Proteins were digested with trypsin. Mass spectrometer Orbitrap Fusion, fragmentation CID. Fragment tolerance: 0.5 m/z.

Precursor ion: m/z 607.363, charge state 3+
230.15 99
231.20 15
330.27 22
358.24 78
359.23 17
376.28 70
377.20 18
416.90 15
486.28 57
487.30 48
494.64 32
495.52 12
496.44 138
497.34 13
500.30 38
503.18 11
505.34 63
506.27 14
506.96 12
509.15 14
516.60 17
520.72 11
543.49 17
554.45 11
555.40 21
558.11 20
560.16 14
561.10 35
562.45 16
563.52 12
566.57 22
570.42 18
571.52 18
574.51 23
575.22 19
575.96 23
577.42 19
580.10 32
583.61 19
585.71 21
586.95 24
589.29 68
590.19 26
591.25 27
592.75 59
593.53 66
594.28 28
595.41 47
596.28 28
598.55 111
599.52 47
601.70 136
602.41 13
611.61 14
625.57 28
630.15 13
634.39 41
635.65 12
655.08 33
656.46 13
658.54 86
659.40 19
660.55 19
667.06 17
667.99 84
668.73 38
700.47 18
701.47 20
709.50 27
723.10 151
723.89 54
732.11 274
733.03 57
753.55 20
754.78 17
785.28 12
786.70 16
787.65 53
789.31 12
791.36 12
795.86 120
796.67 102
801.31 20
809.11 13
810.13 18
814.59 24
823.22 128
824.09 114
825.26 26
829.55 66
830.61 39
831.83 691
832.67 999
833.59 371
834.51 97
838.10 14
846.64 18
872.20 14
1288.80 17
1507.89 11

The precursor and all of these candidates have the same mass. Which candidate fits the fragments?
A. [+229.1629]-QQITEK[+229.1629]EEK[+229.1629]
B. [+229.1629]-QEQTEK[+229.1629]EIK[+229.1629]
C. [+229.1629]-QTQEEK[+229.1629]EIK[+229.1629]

Answer: A

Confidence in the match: 99%
Ion assignments: 330.27 a_1, 376.28 y_1, 377.20 y_1 iso1, 486.28 b_2, 496.44 y_4++, 505.34 y_2, 506.27 y_2 iso1, 561.10 y_5++, 601.70 precursor-H2O+++, 634.39 y_3, 658.54 b_7++, 667.99 y_7++, 700.47 b_4, 723.10 b_8++ or y_8-H2O++, 732.11 y_8++, 829.55 b_5, 830.61 b_5 iso1